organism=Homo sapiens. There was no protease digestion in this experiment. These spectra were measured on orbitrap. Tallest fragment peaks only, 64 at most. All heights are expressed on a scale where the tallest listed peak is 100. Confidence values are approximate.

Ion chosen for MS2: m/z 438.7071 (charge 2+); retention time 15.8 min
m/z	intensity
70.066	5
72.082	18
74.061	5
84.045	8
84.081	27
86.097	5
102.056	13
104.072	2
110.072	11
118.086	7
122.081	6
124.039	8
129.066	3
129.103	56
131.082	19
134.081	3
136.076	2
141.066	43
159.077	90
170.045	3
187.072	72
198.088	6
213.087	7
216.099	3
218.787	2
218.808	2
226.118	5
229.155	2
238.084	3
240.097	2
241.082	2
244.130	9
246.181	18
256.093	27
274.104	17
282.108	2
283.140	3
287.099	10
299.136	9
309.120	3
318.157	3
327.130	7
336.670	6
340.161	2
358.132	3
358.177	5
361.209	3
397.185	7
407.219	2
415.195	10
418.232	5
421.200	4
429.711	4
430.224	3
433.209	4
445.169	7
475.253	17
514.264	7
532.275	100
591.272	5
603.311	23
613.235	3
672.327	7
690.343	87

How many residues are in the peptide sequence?
10 residues.

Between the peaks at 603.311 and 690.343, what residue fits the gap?
The separation is 87.032, consistent with serine (S) at residue mass 87.032.

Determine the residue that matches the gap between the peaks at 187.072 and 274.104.
The distance between the peaks is 87.032, which fits the residue mass of serine (S), 87.032.

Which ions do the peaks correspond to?
imm(V): 72.082
imm(E-H2O): 84.045
imm(K-NH3): 84.081
imm(E): 102.056
y1: 118.086
int. AG: 129.066
a2: 159.077
b2: 187.072
int. SAG-H2O: 198.088
int. SAG: 216.099
y2-NH3: 229.155
int. DK: 244.130
y2: 246.181
b3-H2O: 256.093
b3: 274.104
int. GGGD: 287.099
b4-H2O: 327.130
y8-H2O++: 336.670
y3: 361.209
y4: 418.232
y5: 475.253
y6-H2O: 514.264
y6: 532.275
y7: 603.311
y8-H2O: 672.327
y8: 690.343

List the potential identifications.
GESAGGGDKV 99%

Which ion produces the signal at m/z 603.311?
Identity of m/z 603.311: y7 - the last 7 residues (AGGGDKV), charge 1+.